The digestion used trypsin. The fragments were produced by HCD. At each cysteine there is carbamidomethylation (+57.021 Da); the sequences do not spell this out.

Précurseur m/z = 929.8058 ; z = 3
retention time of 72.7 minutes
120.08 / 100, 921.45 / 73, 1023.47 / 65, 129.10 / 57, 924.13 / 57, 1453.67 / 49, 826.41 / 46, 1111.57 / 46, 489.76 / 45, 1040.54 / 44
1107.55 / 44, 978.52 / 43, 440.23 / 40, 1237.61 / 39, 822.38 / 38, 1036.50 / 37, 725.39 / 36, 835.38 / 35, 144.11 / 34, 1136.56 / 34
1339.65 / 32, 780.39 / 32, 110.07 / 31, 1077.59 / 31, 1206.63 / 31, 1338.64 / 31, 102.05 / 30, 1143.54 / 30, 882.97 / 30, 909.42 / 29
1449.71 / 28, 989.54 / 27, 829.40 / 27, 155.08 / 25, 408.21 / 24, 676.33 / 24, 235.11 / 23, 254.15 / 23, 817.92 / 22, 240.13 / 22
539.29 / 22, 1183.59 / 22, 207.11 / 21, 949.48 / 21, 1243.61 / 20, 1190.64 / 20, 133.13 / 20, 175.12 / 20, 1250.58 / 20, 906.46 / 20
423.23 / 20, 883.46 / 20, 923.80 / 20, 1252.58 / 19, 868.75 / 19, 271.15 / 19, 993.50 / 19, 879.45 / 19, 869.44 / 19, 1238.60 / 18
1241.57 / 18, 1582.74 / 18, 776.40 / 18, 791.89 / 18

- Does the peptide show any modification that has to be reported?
  Modifications to report: none.

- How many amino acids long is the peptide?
  Peptide length = 23 residues.

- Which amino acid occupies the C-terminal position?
  R = arginine.

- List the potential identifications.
  NRHPNFLVVEKDTTINEIEDTFR (confident, 99%)

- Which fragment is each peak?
  120.08 [Imm-F], 1023.47 [y8], 924.13 [precursor-17^3], 1453.67 [y12], 489.76 [b8^2], 978.52 [b8], 440.23 [b7^2], 1237.61 [y10], 725.39 [b12^2], 1136.56 [y9], 1339.65 [y11+i], 780.39 [y6], 110.07 [Imm-H], 1077.59 [b9], 1206.63 [b10], 1338.64 [y11], 102.05 [Imm-E], 882.97 [b15^2], 909.42 [y7], 408.21 [b3], 817.92 [b14-17^2], 539.29 [b9^2], 175.12 [y1], 423.23 [y3], 923.80 [precursor-18^3], 271.15 [b2], 879.45 [b7]

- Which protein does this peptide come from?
  V-type proton ATPase subunit F (ATP6V1F, Q16864), residues 31 to 53.

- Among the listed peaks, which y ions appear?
  y1, y3, y6, y7, y8, y9, y10, y11 and y12.

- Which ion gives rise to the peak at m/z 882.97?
  The peak at m/z 882.97 is assigned to b15^2, which represents the first 15 residues (NRHPNFLVVEKDTTI), charge 2+.